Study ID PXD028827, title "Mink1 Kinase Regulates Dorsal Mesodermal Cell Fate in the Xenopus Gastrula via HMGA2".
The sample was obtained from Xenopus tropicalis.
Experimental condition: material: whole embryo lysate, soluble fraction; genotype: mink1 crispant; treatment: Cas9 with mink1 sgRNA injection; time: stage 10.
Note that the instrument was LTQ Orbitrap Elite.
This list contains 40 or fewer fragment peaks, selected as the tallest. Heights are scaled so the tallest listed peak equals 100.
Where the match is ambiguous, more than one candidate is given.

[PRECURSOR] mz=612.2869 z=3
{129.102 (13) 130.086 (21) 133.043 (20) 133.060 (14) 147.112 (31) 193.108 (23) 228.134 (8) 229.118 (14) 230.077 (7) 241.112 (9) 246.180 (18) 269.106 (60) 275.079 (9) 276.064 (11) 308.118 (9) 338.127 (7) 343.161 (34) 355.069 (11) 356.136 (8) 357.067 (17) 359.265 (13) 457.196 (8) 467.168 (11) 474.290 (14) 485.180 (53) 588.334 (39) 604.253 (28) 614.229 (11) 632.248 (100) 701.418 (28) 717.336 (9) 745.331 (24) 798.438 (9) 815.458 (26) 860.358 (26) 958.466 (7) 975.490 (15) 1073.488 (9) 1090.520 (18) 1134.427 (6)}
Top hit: HMSEFLDC[+57.0215]NLNDLVK
ID confidence: almost certain, 99%
Elemental formula: C78H123N21O26S2; Precursor error: -0.0 ppm; Share of listed intensity explained: 89%; Backbone bonds with an ion: 13 of 14; Order not fixed by the main ion series: H1-M2
Ion assignments: y1 (147.11), y2 (246.18), y3 (359.27), y4 (474.29), y5 (588.33), y6 (701.42), y7 (815.46), y8 (975.49), y9 (1090.52), b2 (269.11), b3 (356.14), b4 (485.18), b5 (632.25), b6 (745.33), b7 (860.36), b9 (1134.43), y1-H2O (129.10), y1-NH3 (130.09), y7-NH3 (798.44), y8-NH3 (958.47), y9-NH3 (1073.49), b3-H2O (338.13), b4-H2O (467.17), a2 (241.11), a5 (604.25), a6 (717.34), NL internal (228.13), LD internal (229.12), ND internal (230.08), C[+57.0215]N internal (275.08), DC[+57.0215] internal (276.06), LND internal (343.16), NLND internal (457.20), imm C(cam) (133.04)